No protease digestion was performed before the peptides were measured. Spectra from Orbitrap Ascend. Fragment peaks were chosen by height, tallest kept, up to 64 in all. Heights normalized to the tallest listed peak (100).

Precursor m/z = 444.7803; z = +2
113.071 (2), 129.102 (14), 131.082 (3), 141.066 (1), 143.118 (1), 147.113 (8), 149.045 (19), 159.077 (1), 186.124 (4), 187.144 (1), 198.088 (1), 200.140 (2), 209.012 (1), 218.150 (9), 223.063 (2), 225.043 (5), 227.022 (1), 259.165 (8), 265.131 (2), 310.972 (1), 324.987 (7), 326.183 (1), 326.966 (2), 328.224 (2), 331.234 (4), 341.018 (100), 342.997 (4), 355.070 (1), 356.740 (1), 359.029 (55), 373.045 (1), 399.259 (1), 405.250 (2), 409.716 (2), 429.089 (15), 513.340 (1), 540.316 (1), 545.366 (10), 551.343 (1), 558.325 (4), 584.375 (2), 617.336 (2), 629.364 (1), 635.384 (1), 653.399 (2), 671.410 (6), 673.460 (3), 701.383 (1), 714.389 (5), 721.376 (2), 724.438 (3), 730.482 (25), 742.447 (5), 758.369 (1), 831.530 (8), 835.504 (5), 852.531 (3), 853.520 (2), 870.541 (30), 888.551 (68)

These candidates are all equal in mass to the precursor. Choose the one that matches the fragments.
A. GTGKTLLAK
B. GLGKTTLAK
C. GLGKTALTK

A
Totals of matched b and y ions: 11 for A, 7 for B and 3 for C.

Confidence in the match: 99%
Peak identities: {"129.102": "y1-18", "131.082": "a2", "141.066": "b2-18", "147.113": "y1", "159.077": "b2", "198.088": "b3-18", "200.140": "y2-18", "218.150": "y2", "326.183": "b4-18", "328.224": "int(TLL)", "331.234": "y3", "356.740": "y7-18^2", "399.259": "int(TLLA)", "540.316": "b6-18", "545.366": "y5", "558.325": "b6", "653.399": "b7-18", "671.410": "b7", "673.460": "y6", "724.438": "b8-18", "730.482": "y7", "742.447": "b8", "831.530": "y8", "888.551": "precursor"}